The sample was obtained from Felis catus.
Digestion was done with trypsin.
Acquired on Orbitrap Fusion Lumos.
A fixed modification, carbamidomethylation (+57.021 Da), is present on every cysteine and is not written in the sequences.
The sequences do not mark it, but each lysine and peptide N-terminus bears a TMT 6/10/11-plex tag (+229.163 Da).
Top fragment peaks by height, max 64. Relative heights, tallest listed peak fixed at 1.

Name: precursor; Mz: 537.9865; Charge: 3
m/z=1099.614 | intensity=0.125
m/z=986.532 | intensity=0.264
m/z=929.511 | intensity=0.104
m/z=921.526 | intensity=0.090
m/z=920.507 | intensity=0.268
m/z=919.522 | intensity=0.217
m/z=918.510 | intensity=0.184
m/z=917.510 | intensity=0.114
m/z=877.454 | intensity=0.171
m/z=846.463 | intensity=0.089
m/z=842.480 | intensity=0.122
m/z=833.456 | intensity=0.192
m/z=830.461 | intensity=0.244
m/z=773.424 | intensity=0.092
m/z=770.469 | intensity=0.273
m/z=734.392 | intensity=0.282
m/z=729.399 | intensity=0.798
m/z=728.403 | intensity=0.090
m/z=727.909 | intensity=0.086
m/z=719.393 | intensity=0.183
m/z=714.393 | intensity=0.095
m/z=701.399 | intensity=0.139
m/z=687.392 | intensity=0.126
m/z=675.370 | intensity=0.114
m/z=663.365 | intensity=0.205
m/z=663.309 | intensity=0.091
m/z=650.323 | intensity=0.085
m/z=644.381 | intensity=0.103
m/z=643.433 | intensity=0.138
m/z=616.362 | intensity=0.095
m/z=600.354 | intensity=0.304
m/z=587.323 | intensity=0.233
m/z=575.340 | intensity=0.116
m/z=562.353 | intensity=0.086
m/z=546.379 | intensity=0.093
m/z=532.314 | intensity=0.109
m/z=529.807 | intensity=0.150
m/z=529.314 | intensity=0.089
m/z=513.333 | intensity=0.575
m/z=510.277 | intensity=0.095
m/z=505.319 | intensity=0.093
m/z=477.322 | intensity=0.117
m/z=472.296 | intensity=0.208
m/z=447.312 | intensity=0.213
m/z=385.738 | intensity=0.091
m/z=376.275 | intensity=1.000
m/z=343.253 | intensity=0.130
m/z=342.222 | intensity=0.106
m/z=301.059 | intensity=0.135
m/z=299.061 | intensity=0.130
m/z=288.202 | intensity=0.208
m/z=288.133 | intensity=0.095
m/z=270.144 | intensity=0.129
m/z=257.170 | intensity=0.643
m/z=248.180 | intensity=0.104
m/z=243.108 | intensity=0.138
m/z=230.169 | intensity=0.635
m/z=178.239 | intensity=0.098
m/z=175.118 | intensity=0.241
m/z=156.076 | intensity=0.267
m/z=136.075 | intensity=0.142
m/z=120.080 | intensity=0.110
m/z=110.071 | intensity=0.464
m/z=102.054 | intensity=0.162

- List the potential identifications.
  LEQEISGLHK - 99%

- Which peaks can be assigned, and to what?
  376.275 y1; 729.399 b4; 257.170 y2 2+; 230.169 tag ion; 513.333 y2; 110.071 H immonium; 600.354 b3; 770.469 y5; 986.532 b7; 472.296 b2; 102.054 E immonium; 701.399 a4; 343.253 b1; 1099.614 b8; 842.480 b5; 532.314 p-NH3 3+; 342.222 y4 2+; 929.511 b6; 385.738 y5 2+

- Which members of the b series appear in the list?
  b1, b2, b3, b4, b5, b6, b7 and b8.